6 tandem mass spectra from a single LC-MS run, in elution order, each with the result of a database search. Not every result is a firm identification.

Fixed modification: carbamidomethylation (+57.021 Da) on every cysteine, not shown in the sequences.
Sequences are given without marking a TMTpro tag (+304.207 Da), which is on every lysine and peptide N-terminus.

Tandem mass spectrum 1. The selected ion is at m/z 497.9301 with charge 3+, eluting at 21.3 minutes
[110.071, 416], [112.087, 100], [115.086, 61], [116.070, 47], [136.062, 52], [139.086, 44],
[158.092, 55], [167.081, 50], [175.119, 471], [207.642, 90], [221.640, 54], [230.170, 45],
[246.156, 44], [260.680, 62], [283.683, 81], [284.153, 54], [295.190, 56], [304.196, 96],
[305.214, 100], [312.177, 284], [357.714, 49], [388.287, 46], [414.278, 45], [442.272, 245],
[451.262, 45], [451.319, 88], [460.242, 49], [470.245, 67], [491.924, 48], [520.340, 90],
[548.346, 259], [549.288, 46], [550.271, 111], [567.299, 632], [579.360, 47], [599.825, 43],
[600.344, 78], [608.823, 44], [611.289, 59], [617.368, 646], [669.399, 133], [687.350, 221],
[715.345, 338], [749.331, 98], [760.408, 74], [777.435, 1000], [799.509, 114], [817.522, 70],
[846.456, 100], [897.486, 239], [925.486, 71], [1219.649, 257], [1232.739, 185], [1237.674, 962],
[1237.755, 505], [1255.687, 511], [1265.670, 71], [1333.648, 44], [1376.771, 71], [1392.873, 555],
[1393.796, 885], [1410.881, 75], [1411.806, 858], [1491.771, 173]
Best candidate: SRS(ph)PLPSHAR
Conf.: 0.98
Molecular formula: C54[13C]7H104N19[15N]2O20P; Calculated mass: 1490.7680 Da; Cleavage: one end was not made by the enzyme
Assignments: 175.119 y1, 246.156 y2, 470.245 y4, 567.299 y5, 284.153 y5++, 777.435 y7, 548.346 b2, 715.345 b3, 925.486 b5, 158.092 y1-NH3, 549.288 y5-H2O, 550.271 y5-NH3, 760.408 y7-NH3, 846.456 y8-H3PO4, 617.368 b3-H3PO4, 357.714 b4-H3PO4++, 687.350 a3, 897.486 a5, 491.924 precursor-H2O+++, 1491.771 precursor, 110.071 imm. H, 112.087 imm. R-NH3, 305.214 whole tag

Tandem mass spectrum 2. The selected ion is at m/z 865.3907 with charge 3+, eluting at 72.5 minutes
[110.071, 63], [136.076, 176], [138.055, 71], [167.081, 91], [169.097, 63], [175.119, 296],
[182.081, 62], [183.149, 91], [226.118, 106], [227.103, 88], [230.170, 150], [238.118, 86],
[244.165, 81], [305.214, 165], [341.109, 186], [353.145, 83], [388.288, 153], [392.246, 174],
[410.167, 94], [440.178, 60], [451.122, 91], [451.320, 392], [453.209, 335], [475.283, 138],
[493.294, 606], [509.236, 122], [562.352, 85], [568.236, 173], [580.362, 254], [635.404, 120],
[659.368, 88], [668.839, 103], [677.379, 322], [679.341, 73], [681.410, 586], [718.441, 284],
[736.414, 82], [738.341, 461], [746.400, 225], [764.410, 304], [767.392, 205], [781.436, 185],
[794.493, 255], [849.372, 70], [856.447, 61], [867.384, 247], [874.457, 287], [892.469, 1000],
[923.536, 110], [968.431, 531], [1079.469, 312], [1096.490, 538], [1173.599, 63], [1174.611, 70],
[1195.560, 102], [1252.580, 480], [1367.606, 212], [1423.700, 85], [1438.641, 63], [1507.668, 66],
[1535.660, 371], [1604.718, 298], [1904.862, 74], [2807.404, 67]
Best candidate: STPSSQPS(ph)AN(deam)GVQTEGLDYDR
Conf.: 0.90
Molecular formula: C98[13C]7H166N27[15N]2O45P; Calculated mass: 2593.1506 Da
Assignments: 175.119 y1, 453.209 y3, 568.236 y4, 738.341 y6, 867.384 y7, 968.431 y8, 1096.490 y9, 1195.560 y10, 1252.580 y11, 1367.606 y12, 1438.641 y13, 392.246 b1, 493.294 b2, 677.379 b4, 764.410 b5, 892.469 b6, 849.372 y7-H2O, 1079.469 y9-NH3, 1507.668 y14-H3PO4, 1604.718 y15-H3PO4, 475.283 b2-H2O, 659.368 b4-H2O, 746.400 b5-H2O, 874.457 b6-H2O, 562.352 a3, 736.414 a5, 226.118 internal-QP, 451.122 internal-PS(ph)AN(deam), 136.076 imm. Y, 305.214 whole tag

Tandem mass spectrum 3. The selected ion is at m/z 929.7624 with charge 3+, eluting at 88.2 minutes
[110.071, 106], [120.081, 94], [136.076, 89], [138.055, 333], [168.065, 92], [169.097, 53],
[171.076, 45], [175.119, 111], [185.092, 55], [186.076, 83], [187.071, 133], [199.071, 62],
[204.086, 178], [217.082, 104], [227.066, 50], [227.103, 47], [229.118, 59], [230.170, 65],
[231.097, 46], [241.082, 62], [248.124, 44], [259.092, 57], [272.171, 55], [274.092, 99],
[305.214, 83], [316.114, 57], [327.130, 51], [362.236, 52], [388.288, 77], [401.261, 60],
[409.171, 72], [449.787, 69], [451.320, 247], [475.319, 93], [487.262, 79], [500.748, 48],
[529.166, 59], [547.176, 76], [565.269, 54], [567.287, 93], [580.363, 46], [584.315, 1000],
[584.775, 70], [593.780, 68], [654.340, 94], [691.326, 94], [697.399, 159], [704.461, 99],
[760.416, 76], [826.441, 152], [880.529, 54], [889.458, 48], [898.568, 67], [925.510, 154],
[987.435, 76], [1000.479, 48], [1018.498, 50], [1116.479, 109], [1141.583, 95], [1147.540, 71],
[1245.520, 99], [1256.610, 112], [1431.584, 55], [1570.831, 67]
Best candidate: GIS(ph)SEEEEGEVDSEVELPPSQR isolated at M+1
Conf.: 0.50
Competing matches: GISS(ph)EEEEGEVDSEVELPPSQR isolated at M+1 (confidence 0.45)
Assignments (best match): 175.119 y1, 487.262 y4, 584.315 y5, 697.399 y6, 826.441 y7, 925.510 y8, 1141.583 y10, 1256.610 y11, 362.236 b1, 475.319 b2, 987.435 b6, 1116.479 b7, 1245.520 b8, 1431.584 b10, 567.287 y5-NH3, 760.416 b5-H3PO4, 889.458 b6-H3PO4, 1018.498 b7-H3PO4, 1147.540 b8-H3PO4, 185.092 internal-PS, 187.071 internal-EG, 199.071 internal-SE-H2O, 217.082 internal-SE, 229.118 internal-EV, 231.097 internal-EE-CO, 241.082 internal-EE-H2O, 259.092 internal-EE, 316.114 internal-EEG, 305.214 whole tag

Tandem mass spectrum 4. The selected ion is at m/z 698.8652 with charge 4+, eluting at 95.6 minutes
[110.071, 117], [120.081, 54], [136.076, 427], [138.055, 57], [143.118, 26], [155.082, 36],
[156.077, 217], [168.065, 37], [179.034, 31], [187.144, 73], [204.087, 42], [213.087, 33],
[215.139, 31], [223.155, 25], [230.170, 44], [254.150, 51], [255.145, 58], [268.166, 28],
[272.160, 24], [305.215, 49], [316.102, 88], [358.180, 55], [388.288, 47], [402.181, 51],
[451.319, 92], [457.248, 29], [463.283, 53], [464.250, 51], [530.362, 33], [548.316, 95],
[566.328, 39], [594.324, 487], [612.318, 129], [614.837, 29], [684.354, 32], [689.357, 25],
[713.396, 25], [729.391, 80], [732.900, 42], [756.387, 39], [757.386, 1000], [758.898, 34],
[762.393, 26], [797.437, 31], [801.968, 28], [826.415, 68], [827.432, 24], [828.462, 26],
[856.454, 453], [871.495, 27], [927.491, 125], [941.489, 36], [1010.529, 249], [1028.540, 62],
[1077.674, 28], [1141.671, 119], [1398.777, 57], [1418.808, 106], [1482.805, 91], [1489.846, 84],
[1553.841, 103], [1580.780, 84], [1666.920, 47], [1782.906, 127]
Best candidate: TGMYVATLAGSQS(ph)PKPLM(ox)VH
Conf.: 0.80
Competing matches: TGMYVATLAGS(ph)QSPKPLM(ox)VH (confidence 0.15)
Assignments (best match): 156.077 y1, 255.145 y2, 402.181 y3, 612.318 y5, 1141.671 y7, 1580.780 y11, 826.415 y12++, 463.283 b2, 594.324 b3, 757.386 b4, 856.454 b5, 927.491 b6, 1028.540 b7, 548.316 y5-CH4SO, 1077.674 y7-CH4SO, 713.396 y10-H3PO4++, 1482.805 y11-H3PO4, 1553.841 y12-H3PO4, 1666.920 y13-H3PO4, 1010.529 b7-H2O, 566.328 a3, 729.391 a4, 828.462 a5, 187.144 internal-TL-CO, 215.139 internal-TL, 254.150 internal-VAT-H2O, 272.160 internal-VAT, 358.180 internal-PLM(ox), 457.248 internal-PLM(ox)V, 530.362 internal-PK, 110.071 imm. H, 136.076 imm. Y, 305.215 whole tag

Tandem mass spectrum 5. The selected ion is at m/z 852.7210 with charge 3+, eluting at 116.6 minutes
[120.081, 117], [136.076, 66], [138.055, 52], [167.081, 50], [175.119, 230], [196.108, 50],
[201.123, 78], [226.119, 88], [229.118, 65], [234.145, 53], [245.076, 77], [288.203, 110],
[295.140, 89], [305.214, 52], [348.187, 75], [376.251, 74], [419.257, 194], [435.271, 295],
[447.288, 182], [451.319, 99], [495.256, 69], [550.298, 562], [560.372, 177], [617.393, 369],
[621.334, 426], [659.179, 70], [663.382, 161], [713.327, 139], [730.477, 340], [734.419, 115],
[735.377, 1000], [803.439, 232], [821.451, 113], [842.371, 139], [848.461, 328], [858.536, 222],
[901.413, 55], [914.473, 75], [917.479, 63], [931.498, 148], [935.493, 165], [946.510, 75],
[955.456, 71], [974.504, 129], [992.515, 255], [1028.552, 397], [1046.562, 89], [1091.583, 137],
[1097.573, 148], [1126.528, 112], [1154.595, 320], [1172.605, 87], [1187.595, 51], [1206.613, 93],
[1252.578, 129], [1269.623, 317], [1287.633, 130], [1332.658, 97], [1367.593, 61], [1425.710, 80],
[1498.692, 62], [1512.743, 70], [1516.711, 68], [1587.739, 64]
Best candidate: NMANLSGVN(deam)GS(ph)PQS(ph)ALDFIR
Conf.: 0.90
Molecular formula: C96[13C]7H169N27[15N]2O40P2S; Calculated mass: 2555.1453 Da
Assignments: 175.119 y1, 288.203 y2, 435.271 y3, 663.382 y5, 734.419 y6, 901.413 y7, 1126.528 y9, 419.257 b1, 550.298 b2, 621.334 b3, 735.377 b4, 848.461 b5, 935.493 b6, 992.515 b7, 1091.583 b8, 1206.613 b9, 803.439 y7-H3PO4, 931.498 y8-H3PO4, 1028.552 y9-H3PO4, 1252.578 y11-H3PO4, 1367.593 y12-H3PO4, 917.479 b6-H2O, 974.504 b7-H2O, 1332.658 b11-H3PO4, 201.123 internal-LS, 226.119 internal-PQ, 229.118 internal-LD, 120.081 imm. F, 305.214 whole tag

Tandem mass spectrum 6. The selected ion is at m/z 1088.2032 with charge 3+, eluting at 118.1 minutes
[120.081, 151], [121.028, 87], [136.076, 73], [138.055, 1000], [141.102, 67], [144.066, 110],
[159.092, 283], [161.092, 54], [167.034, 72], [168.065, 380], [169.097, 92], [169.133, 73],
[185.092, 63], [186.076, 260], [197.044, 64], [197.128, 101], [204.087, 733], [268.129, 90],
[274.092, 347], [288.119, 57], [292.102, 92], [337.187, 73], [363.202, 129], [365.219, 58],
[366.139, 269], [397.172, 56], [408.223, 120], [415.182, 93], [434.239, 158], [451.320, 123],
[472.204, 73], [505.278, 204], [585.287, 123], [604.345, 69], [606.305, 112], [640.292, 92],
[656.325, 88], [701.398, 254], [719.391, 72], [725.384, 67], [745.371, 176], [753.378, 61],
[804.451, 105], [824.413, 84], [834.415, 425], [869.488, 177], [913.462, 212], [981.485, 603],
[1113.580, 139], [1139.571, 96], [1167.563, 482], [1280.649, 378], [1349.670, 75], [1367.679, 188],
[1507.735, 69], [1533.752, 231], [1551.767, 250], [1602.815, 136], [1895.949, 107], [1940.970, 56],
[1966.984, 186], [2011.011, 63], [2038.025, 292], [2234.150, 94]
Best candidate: GEDLDFWLSTT(ph)PPPAAAPVPAPSTEGLAA
Conf.: 0.80
Competing matches: GEDLDFWLST(ph)TPPPAAAPVPAPSTEGLAA (confidence 0.05)
Assignments (best match): 161.092 y2, 745.371 y8, 913.462 y10, 606.305 b3, 719.391 b4, 834.415 b5, 981.485 b6, 1167.563 b7, 1280.649 b8, 1367.679 b9, 1349.670 b9-H2O, 1551.767 b11-H3PO4, 1139.571 a7, 288.119 internal-TEG, 337.187 internal-PPAA, 363.202 internal-PPPA, 365.219 internal-APVP, 408.223 internal-PPAAA, 415.182 internal-PSTE, 434.239 internal-PPPAA, 472.204 internal-PSTEG, 505.278 internal-PPPAAA, 585.287 internal-PSTEGL, 120.081 imm. F, 159.092 imm. W

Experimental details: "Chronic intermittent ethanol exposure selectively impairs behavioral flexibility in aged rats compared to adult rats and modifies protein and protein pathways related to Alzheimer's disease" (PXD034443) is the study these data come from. The origin of the sample is Rattus norvegicus. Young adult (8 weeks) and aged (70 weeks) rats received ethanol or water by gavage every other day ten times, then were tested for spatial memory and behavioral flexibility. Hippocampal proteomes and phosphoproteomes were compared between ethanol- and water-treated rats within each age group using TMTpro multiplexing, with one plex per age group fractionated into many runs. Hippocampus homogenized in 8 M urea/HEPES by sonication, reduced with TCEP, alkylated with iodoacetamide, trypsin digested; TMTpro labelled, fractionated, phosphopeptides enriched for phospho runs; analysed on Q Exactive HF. Sample details: material: hippocampus; time: young adult (8 weeks old at start); extract: phosphopeptide enrichment; tmt mix: ethanol gavage and water gavage rats; fraction: 3. Proteins were subjected to digestion with trypsin. These spectra were measured on Q Exactive HF.